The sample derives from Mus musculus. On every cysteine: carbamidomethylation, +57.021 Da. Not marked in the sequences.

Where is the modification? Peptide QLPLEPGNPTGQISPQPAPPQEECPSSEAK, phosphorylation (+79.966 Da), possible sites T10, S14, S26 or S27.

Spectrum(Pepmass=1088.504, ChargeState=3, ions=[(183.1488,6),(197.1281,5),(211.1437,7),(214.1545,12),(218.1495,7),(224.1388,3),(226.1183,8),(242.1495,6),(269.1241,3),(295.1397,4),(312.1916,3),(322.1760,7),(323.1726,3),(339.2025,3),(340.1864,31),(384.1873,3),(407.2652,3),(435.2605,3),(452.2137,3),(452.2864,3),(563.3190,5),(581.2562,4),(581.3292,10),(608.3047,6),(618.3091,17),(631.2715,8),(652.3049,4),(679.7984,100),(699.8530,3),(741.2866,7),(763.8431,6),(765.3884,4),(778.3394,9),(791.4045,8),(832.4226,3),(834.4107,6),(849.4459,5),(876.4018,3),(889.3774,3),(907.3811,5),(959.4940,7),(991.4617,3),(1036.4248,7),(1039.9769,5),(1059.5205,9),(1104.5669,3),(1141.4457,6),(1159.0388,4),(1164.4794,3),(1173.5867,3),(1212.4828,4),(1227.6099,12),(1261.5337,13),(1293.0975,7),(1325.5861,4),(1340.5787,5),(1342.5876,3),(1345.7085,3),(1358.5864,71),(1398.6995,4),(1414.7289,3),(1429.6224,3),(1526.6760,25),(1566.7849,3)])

Site: S14. Peptide: QLPLEPGNPTGQIS[+79.9663]PQPAPPQEECPSSEAK. ion(s): b11 at 1104.5669 and b13 at 1345.7085 | fits: S14 | does not fit: T10. There is a fit between y12++ at 679.7984, y12 at 1358.5864 and y14 at 1526.6760 and S14, and none between y12++ at 679.7984, y12 at 1358.5864 and y14 at 1526.6760 and S26. y12++ at 679.7984, y12 at 1358.5864 and y14 at 1526.6760 can be explained by S14 but not by S27.

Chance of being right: 0.98
Fragment assignments: 679.7984 -> y12++; 1358.5864 -> y12; 340.1864 -> PLE internal; 1526.6760 -> y14; 618.3091 -> y6; 1261.5337 -> y11; 214.1545 -> a2; 581.3292 -> b5; 778.3394 -> y7; 631.2715 -> y11++; 226.1183 -> PQ internal; 1036.4248 -> y9; 211.1437 -> LP internal; 1293.0975 -> y25-H3PO4++; 741.2866 -> PPQEEC internal; 322.1760 -> b3-NH3; 218.1495 -> y2; 763.8431 -> y14++; 242.1495 -> b2; 608.3047 -> PLEPGN internal; 183.1488 -> LP-CO internal; 563.3190 -> b5-H2O; 907.3811 -> y8; 1340.5787 -> y12-H2O; 849.4459 -> b8; 1159.0388 -> y22-H3PO4++; 581.2562 -> PPQEE internal; 224.1388 -> b2-H2O; 452.2137 -> PPQE internal; 269.1241 -> PGN internal; 323.1726 -> PQP internal; 1104.5669 -> b11; 876.4018 -> y16++; 889.3774 -> y8-H2O; 1429.6224 -> y13; 435.2605 -> b4-NH3; 1414.7289 -> b14-H3PO4; 339.2025 -> b3; 1164.4794 -> y10; 1345.7085 -> b13; 832.4226 -> b8-NH3; 452.2864 -> b4; 384.1873 -> PTGQ internal